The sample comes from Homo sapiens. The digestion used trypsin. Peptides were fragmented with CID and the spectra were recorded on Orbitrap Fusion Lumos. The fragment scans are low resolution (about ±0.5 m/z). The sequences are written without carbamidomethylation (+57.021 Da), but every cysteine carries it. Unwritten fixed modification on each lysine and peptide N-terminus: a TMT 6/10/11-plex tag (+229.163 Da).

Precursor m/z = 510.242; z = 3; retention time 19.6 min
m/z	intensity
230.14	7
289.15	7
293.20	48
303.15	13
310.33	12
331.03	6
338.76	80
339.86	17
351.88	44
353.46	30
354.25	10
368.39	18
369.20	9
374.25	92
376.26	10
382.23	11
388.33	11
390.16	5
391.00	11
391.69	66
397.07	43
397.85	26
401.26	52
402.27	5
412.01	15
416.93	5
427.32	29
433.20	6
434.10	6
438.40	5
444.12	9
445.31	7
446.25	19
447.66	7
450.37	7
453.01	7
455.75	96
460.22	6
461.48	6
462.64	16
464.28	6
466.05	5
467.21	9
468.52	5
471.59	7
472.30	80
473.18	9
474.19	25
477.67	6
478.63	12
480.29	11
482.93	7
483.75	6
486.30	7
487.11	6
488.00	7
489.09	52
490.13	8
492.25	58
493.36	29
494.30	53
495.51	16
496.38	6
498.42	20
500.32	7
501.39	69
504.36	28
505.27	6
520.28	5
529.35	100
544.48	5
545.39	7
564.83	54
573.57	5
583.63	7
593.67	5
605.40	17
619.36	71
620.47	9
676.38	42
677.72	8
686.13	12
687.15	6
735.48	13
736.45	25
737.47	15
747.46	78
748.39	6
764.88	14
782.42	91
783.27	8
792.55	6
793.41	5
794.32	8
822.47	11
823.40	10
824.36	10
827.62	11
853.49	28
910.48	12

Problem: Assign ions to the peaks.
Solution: 401.26: y3 +PER | 472.30: y4 +A | 619.36: y5 +M(+15.99) | 310.33: y5^2 | 782.42: y6 +Y | 391.69: y6^2 | 853.49: y7 +A | 388.33: b2 +SA | 605.40: b4 +GC | 676.38: b5 +A | 747.46: b6 +A | 374.25: b6^2 | 910.48: b7 +Y | 455.75: b7^2 | 529.35: b8^2 +M(+15.99) | 564.83: b9^2 +A | 427.32: b3-H2O or y7^2 | 504.36: p-H2O^3 | 402.27: y3 isotope | 473.18: y4 isotope | 620.47: y5 isotope | 748.39: b6 isotope | 783.27: y6 isotope

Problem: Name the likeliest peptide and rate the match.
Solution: SAGCAAYM(+15.99)APER
Confidence in the match: high
Close rivals: none